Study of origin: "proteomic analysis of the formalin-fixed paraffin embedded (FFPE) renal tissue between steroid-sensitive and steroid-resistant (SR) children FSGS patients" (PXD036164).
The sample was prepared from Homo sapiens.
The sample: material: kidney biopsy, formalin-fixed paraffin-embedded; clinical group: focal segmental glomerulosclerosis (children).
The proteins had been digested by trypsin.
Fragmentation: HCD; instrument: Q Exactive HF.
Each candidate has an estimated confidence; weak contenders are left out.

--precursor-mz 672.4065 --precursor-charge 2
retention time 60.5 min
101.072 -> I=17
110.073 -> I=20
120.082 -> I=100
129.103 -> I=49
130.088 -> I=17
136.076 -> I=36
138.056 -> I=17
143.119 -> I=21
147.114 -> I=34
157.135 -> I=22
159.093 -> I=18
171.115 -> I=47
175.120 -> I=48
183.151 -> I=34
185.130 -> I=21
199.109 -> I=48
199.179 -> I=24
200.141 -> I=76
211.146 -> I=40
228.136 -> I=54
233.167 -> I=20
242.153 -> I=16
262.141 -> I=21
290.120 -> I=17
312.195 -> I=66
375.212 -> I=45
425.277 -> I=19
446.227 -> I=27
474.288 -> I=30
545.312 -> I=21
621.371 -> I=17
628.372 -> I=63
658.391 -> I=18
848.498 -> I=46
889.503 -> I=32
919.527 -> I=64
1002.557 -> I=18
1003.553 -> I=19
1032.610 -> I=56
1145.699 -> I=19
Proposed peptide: TPIIAGGLFVIDK (confidence 99%)
Modified residues: none | Calculated mass: 1342.7860 Da | Precursor error: +9.2 ppm | Matched intensity: 60% | Bond coverage: 8 of 12 | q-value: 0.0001 | Protein's organism: Homo sapiens
Marked peaks: 120.082 (Imm-F) | 312.195 (b3) | 919.527 (y9) | 1032.610 (y10) | 228.136 (internal GGL) | 129.103 (y1-H2O) | 199.109 (b2) | 171.115 (a2) | 848.498 (y8) | 211.146 (internal PI) | 183.151 (internal PI-CO) | 147.114 (y1) | 474.288 (y4) | 157.135 (internal IA-CO) | 262.141 (y2) | 185.130 (internal IA) | 425.277 (b4) | 1145.699 (y11) | 130.088 (y1-NH3) | 621.371 (y5) | 242.153 (internal IAG)